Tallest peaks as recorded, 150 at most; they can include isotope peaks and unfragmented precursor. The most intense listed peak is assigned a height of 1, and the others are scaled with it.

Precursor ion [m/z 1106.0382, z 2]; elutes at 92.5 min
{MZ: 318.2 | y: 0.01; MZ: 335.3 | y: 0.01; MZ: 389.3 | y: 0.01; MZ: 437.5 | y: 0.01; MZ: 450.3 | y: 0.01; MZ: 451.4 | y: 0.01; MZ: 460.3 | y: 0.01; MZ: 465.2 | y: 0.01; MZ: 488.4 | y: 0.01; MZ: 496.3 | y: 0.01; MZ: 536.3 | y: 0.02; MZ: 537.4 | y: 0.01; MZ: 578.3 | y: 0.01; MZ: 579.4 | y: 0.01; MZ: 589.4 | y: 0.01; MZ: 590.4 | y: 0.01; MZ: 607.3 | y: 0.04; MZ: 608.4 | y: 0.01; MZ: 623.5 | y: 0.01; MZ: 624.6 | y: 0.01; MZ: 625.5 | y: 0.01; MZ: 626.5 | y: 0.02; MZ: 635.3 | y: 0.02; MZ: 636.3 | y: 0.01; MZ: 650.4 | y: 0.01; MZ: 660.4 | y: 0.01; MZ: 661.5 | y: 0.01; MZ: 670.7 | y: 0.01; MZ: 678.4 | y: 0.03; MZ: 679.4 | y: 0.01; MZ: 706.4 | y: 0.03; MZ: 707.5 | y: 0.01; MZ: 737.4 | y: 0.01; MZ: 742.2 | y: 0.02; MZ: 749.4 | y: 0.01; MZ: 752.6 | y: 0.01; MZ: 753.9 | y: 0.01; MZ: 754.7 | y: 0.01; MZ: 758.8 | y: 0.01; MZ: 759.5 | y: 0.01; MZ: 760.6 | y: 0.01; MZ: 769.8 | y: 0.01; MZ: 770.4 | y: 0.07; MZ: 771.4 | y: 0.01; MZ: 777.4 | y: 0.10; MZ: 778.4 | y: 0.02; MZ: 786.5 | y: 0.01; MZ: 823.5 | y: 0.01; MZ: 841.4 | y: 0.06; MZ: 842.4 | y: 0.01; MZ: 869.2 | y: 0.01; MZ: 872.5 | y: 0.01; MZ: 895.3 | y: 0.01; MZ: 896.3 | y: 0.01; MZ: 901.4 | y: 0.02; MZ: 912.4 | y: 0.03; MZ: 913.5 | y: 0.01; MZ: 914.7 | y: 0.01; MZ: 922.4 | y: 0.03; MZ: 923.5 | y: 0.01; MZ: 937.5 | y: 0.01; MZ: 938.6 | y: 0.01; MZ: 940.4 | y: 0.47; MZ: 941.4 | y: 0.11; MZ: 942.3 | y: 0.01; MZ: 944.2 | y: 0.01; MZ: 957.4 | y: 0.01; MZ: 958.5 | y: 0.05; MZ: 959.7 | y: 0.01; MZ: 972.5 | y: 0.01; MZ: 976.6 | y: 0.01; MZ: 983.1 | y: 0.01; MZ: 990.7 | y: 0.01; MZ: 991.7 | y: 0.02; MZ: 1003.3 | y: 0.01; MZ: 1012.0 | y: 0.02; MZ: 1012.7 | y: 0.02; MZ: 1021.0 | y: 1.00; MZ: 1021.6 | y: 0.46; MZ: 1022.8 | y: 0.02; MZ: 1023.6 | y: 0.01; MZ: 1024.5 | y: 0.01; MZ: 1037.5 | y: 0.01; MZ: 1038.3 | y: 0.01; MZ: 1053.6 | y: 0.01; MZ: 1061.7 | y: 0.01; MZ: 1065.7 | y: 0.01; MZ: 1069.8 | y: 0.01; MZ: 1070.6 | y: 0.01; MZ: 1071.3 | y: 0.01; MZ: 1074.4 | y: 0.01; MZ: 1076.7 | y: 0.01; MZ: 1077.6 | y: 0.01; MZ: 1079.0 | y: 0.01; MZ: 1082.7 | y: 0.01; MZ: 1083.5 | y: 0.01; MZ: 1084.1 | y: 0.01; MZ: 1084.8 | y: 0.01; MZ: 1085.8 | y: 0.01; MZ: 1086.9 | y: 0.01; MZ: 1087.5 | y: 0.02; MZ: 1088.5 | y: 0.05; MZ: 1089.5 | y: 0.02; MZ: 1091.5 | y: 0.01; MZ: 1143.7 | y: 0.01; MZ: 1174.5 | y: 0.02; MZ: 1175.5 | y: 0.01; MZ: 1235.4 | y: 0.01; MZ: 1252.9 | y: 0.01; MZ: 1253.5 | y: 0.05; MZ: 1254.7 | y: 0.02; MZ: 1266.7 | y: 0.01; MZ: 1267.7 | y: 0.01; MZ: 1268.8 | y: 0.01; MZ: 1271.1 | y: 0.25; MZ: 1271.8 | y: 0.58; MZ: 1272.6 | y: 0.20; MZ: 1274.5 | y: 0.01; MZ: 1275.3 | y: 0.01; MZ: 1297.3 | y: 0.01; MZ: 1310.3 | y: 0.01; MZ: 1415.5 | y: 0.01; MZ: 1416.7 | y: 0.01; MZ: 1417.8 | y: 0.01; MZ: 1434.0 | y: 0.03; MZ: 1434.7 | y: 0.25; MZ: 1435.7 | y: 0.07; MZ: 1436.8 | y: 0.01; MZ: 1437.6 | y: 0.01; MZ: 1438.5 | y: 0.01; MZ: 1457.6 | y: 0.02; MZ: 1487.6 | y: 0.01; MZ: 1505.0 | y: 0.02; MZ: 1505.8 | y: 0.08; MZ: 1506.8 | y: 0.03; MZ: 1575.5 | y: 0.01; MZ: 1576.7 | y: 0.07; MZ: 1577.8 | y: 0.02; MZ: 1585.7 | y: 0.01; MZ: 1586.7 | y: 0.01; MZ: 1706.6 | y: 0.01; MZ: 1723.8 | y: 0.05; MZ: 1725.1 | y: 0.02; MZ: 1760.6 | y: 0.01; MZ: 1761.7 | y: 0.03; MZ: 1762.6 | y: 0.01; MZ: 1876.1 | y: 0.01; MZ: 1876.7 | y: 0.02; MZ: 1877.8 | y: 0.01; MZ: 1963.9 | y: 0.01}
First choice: AVPGYFAAYPSEGFQGLDSTK(+6.02)
Match probability: 99%
Competing matches: none
PTMs: a heavy SILAC label on K21
Molecular formula: C96[13C]6H145N23O32
Calculated monoisotopic mass: 2210.0627 Da
Bonds covered: 9 of 20
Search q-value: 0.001
Protein: Probable phosphoglycerate mutase PMU1 (PMU1, P36069)
Residues: 5-25
Protein's organism: Saccharomyces cerevisiae
Precursor neutral mass: 2210.062 Da
Order not shown by the fragments: A1-V2, P3-Y5, G13-K21
Assigned peaks: 607.3 a6, 678.4 a7, 706.4 b7, 707.5 b7 isotope, 777.4 b8, 778.4 b8 isotope, 912.4 a9, 922.4 b9-H2O, 923.5 b9-H2O isotope, 940.4 b9, 941.4 b9 isotope, 958.5 y9, 959.7 y9 isotope, 1021.0 y19^2, 1087.5 y10, 1174.5 y11, 1175.5 y11 isotope, 1271.8 y12, 1272.6 y12 isotope, 1434.7 y13, 1435.7 y13 isotope, 1505.8 y14, 1506.8 y14 isotope, 1576.7 y15, 1577.8 y15 isotope, 1723.8 y16

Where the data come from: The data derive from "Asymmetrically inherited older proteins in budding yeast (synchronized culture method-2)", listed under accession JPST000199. The biological source of the sample is Saccharomyces cerevisiae. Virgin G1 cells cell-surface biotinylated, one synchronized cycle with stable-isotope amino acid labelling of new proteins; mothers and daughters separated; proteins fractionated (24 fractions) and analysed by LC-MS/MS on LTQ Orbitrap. Experimental condition: run type: fraction series; material: daughter cells; time: one synchronized cell cycle from virgin G1 cells; fraction: 4. Digestion protease: trypsin. The instrument used was LTQ Orbitrap. Fragment masses are of low resolution, good to about 0.5 m/z.